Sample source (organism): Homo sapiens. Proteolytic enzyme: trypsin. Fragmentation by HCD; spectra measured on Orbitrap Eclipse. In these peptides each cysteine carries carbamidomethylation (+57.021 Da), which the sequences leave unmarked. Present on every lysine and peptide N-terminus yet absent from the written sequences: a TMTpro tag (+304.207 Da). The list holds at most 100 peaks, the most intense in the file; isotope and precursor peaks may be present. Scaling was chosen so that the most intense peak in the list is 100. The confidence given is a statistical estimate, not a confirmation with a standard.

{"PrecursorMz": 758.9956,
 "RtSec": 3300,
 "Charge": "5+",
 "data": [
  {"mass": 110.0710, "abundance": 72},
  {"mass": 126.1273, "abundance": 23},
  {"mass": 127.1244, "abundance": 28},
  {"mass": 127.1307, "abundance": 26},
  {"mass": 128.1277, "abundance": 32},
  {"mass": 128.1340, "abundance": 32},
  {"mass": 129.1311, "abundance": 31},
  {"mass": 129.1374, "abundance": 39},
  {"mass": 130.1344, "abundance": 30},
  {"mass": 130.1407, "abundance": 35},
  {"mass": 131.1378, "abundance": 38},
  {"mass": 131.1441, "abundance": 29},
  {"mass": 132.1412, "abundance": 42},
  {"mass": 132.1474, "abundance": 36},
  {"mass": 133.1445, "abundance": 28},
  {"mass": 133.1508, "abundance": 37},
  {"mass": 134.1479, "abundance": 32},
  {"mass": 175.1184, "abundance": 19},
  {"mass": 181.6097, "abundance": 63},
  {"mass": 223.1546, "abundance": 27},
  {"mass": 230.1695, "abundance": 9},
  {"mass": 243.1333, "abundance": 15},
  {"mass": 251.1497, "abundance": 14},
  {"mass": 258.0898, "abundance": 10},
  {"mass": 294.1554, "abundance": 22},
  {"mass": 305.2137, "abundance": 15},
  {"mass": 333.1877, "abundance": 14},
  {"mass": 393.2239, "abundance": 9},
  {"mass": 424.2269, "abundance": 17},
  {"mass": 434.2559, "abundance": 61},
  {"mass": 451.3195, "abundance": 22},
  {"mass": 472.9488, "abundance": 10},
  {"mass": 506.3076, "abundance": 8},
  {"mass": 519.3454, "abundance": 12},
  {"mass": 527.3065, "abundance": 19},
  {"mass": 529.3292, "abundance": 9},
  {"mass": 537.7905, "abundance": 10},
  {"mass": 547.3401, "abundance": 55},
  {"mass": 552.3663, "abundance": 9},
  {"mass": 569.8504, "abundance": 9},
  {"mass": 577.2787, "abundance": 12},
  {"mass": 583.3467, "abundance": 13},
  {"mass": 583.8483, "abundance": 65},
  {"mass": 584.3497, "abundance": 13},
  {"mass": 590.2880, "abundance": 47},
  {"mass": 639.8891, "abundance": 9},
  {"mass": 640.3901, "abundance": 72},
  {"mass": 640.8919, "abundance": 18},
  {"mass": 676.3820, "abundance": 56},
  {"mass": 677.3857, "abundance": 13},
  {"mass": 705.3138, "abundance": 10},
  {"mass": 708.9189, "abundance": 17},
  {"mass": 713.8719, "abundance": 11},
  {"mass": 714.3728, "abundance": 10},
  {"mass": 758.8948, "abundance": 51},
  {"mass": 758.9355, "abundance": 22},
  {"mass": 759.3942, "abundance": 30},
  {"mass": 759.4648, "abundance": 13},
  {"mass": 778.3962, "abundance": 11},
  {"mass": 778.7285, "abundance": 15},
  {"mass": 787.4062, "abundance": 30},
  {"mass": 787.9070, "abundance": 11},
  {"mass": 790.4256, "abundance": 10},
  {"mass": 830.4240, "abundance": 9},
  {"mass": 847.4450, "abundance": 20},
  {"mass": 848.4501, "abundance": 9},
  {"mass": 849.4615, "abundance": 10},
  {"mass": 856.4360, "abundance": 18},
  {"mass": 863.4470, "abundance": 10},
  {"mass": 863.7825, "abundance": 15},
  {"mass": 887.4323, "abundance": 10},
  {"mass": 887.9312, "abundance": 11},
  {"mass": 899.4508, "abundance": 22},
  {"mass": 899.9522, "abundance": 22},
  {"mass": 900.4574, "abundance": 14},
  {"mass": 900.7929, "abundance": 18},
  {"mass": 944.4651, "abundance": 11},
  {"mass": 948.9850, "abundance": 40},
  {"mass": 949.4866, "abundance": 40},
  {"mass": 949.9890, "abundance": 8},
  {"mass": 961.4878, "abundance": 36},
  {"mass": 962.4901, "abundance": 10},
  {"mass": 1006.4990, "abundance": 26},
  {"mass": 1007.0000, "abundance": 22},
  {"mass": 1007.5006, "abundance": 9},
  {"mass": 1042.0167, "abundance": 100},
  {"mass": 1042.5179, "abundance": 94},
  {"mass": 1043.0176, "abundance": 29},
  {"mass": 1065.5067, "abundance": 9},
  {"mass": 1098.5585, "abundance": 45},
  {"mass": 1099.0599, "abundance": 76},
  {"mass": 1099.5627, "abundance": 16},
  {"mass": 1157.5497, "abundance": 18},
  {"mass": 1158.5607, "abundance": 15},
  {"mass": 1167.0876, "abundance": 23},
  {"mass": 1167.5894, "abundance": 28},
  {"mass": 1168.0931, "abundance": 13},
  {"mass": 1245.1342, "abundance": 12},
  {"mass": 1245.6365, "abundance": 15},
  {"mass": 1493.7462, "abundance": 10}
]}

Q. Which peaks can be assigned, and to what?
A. 175.1184 y1 +R, 333.1877 y3 +SA, 590.2880 y5 +QE, 705.3138 y6 +D, 1157.5497 y11, 713.8719 y13(2+) +IR, 787.4062 y14(2+) +F, 899.4508 y16(2+) +SH, 948.9850 y17(2+) +V, 1006.4990 y18(2+) +D, 1042.0167 y19(2+) +A, 1098.5585 y20(2+) +I, 1167.0876 y21(2+) +H, 778.3962 y21(3+), 1245.1342 y23(2+) +GV, 830.4240 y23(3+), 863.4470 y24(3+) +V, 434.2559 b1 +E, 547.3401 b2 +L, 676.3820 b3 +E, 790.4256 b4 +N, 847.4450 b5 +G, 961.4878 b6 +N, 529.3292 b2-H2O, 944.4651 b6-NH3, 519.3454 a2, 223.1546 internal HI-CO, 243.1333 internal LE, 251.1497 internal HI, 294.1554 internal GVH, 393.2239 internal VGVH, 110.0710 immonium H, 305.2137 whole tag, 126.1273 tag reporter, 127.1244 tag reporter, 127.1307 tag reporter, 128.1277 tag reporter, 128.1340 tag reporter, 129.1311 tag reporter, 129.1374 tag reporter, 130.1344 tag reporter, 130.1407 tag reporter, 131.1378 tag reporter, 131.1441 tag reporter, 132.1412 tag reporter, 132.1474 tag reporter, 133.1445 tag reporter, 133.1508 tag reporter, 134.1479 tag reporter, 677.3857 b3 13C, 714.3728 y13(2+) 13C, 778.7285 y21(3+) 13C, 787.9070 y14(2+) 13C, 848.4501 b5 13C, 863.7825 y24(3+) 13C, 899.9522 y16(2+) 13C, 900.4574 y16(2+) 13C2, 949.4866 y17(2+) 13C, 949.9890 y17(2+) 13C2, 962.4901 b6 13C, 1007.0000 y18(2+) 13C, 1007.5006 y18(2+) 13C2, 1042.5179 y19(2+) 13C, 1043.0176 y19(2+) 13C2, 1099.0599 y20(2+) 13C, 1099.5627 y20(2+) 13C2, 1158.5607 y11 13C, 1167.5894 y21(2+) 13C, 1168.0931 y21(2+) 13C2, 1245.6365 y23(2+) 13C

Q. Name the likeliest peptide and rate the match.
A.
* ELENGNLEVGVHIADVSHFIRPGNALDQESAR (99%)

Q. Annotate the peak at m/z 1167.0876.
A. For m/z 1167.0876, the assignment is y21(2+): the last 21 residues (HIADVSHFIRPGNALDQESAR), charge 2+.

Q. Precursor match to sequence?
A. We calculate m/z 758.9945, so the error is +1.5 ppm.